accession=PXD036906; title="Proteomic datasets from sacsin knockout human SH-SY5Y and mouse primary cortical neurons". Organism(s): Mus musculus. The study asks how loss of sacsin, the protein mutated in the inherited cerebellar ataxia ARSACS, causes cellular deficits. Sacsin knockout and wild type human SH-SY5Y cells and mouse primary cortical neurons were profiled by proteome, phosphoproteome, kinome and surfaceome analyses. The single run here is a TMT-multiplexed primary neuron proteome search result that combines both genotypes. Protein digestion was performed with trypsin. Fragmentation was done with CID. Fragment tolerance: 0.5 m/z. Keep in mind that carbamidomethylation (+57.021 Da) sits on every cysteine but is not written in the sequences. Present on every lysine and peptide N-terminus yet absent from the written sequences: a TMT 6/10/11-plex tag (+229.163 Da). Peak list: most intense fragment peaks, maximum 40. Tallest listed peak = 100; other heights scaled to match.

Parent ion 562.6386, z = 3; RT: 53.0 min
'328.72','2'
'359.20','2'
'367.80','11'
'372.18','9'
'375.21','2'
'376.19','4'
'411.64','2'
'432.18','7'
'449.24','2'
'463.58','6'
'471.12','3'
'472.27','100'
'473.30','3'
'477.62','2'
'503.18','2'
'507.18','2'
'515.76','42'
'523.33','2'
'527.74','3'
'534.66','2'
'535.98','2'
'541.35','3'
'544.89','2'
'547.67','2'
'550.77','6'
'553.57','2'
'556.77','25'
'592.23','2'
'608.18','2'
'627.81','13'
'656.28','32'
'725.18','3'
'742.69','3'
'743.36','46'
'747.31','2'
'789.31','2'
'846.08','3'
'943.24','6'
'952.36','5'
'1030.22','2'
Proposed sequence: VDIVSPGGDNAGSLR (99%)
Theoretical neutral mass: 1684.8947 Da; Mass error: -0.4 ppm; Explained intensity: 71%; Bond coverage: 5 of 14; Protein: G protein-regulated inducer of neurite outgrowth 1 (Gprin1, Q3UNH4); Position in protein: 178-192; Species: Mus musculus; Precursor neutral mass: 1684.894 Da
Assignments: 432.18 -> y4; 503.18 -> y5; 789.31 -> y8; 943.24 -> y10; 472.27 -> y10++; 515.76 -> y11++; 743.36 -> b5; 372.18 -> b5++; 449.24 -> b7++; 627.81 -> b11++; 656.28 -> b4 or b12++